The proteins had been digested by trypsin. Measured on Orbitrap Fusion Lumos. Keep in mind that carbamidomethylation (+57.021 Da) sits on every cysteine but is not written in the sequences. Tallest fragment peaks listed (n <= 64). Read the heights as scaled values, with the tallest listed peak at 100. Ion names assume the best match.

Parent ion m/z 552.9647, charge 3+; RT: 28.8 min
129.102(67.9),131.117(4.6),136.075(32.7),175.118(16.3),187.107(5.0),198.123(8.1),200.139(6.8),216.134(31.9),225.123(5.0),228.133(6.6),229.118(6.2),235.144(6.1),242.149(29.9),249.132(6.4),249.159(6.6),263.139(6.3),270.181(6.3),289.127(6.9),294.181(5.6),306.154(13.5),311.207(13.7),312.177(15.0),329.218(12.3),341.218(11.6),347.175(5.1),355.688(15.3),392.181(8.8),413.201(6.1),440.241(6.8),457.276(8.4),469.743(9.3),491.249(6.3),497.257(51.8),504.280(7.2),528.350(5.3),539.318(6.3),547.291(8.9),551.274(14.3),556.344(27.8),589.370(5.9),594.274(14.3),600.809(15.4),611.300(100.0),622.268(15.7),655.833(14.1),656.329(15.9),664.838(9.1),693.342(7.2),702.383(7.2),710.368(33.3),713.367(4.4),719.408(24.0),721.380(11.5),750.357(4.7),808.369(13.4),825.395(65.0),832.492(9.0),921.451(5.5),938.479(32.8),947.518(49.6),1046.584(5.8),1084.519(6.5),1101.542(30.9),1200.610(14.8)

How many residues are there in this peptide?
Residues: 14.

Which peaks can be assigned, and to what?
175.118 y(1) +R, 312.177 y(2) +H, 497.257 y(4) +GQ, 249.132 y(4)++, 611.300 y(5) +N, 306.154 y(5)++, 710.368 y(6) +V, 355.688 y(6)++, 825.395 y(7) +D, 413.201 y(7)++, 938.479 y(8) +L, 469.743 y(8)++, 1101.542 y(9) +Y, 551.274 y(9)++, 1200.610 y(10) +V, 600.809 y(10)++, 664.838 y(11)++ +Q, 721.380 y(12)++ +L, 216.134 b(2) +SK, 329.218 b(3) +L, 457.276 b(4) +Q, 556.344 b(5) +V, 719.408 b(6) +Y, 832.492 b(7) +L, 947.518 b(8) +D, 1046.584 b(9) +V, 594.274 y(5)-NH3, 693.342 y(6)-NH3, 347.175 y(6)-NH3++, 808.369 y(7)-NH3, 921.451 y(8)-NH3, 1084.519 y(9)-NH3, 655.833 y(11)-H2O++, 656.329 y(11)-NH3++, 198.123 b(2)-H2O, 311.207 b(3)-H2O, 539.318 b(5)-NH3, 702.383 b(6)-NH3, 528.350 a(5), 547.291 parent-NH3+++, 200.139 internal QV-CO, 228.133 internal QV, 229.118 internal LD, 235.144 internal VY-CO, 242.149 internal LQ, 263.139 internal VY, 341.218 internal LQV, 392.181 internal YLD, 491.249 internal VYLD, 504.280 internal LQVY, 136.075 immonium Y

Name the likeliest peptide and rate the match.
SKLQVYLDVNGQHR - high, 95%

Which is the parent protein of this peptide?
Adhesin (CUB97_09150, A0A2M8MB51), residues 488 to 501 (other genes whose proteins hold it: 13).

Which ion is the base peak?
Ion y(5) is the peak at m/z 611.300: the last 5 residues (NGQHR), charge 1+.

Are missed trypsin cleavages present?
1, located after K2.

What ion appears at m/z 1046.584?
m/z 1046.584 = b(9); the first 9 residues (SKLQVYLDV), charge 1+.